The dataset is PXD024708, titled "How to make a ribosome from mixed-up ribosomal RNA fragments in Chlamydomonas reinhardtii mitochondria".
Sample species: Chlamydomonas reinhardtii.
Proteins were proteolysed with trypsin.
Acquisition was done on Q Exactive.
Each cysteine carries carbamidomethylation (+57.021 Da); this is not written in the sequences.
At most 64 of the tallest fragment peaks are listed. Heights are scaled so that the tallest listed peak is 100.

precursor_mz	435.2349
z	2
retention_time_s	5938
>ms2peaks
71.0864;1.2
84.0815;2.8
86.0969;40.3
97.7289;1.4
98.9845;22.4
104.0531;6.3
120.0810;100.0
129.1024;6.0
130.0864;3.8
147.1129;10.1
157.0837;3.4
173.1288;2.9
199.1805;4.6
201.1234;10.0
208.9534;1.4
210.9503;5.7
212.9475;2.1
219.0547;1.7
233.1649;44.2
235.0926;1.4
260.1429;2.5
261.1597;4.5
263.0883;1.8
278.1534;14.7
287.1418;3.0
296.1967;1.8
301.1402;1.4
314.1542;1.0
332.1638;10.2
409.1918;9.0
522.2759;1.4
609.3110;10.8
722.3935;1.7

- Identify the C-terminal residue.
  K, lysine.

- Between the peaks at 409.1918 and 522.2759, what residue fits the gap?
  Peak-to-peak difference 113.0841; matches leucine or isoleucine (L/I), residue mass 113.0841.

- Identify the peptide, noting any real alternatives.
  FLSLMMK
Confidence: 99%
Other contenders: nothing close

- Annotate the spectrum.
  84.0815 = Imm-K-NH3, 86.0969 = Imm-L/I, 104.0531 = Imm-M, 120.0810 = Imm-F, 129.1024 = y(1)-H2O, 130.0864 = y(1)-NH3, 147.1129 = y(1), 173.1288 = int. LS-CO, 201.1234 = int. LS, 233.1649 = a(2), 235.0926 = int. MM-CO, 260.1429 = y(2)-H2O, 261.1597 = b(2), 263.0883 = int. MM, 278.1534 = y(2), 314.1542 = int. SLM-H2O, 332.1638 = int. SLM, 409.1918 = y(3), 522.2759 = y(4), 609.3110 = y(5), 722.3935 = y(6)